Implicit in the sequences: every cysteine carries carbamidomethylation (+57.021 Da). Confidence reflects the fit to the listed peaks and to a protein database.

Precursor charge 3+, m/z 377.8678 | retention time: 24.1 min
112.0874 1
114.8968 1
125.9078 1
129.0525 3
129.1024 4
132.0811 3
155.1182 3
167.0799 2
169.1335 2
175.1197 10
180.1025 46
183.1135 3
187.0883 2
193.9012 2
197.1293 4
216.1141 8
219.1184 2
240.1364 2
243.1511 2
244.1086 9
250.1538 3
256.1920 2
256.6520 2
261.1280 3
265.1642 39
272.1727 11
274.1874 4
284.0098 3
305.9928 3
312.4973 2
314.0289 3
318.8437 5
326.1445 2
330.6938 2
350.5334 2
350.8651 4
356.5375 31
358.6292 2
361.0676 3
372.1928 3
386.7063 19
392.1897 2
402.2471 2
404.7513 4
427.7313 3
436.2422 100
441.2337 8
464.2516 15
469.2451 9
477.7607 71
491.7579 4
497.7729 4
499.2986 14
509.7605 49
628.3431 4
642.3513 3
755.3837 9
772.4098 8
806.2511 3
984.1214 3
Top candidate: LM(ox)VNETRPR
Estimated probability: 90%
Chemical formula: C46H82N16O15S
Theoretical neutral mass: 1130.5866 Da
Precursor mass error: -4.5 ppm
Share of listed intensity explained: 64%
Bonds covered: 6 of 8
From protein: Diphthine methyltransferase (DPH7, Q9BTV6)
Location: 176-184
Taxon: Homo sapiens
Order taken from the database: N4-E5, T6-R7
Explained peaks: 112.0874 [imm. R-NH3], 175.1197 [y1], 197.1293 [b2-CH4SO], 256.6520 [y4-NH3++], 261.1280 [b2], 265.1642 [y4++], 272.1727 [y2], 356.5375 [precursor-CH4SO+++], 372.1928 [precursor-NH3+++], 386.7063 [y6++], 427.7313 [y7-NH3++], 436.2422 [y7++], 477.7607 [y8-CH4SO++], 509.7605 [y8++], 755.3837 [y6-NH3], 772.4098 [y6]

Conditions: The sample analysed here came from Homo sapiens. Fragmented by HCD.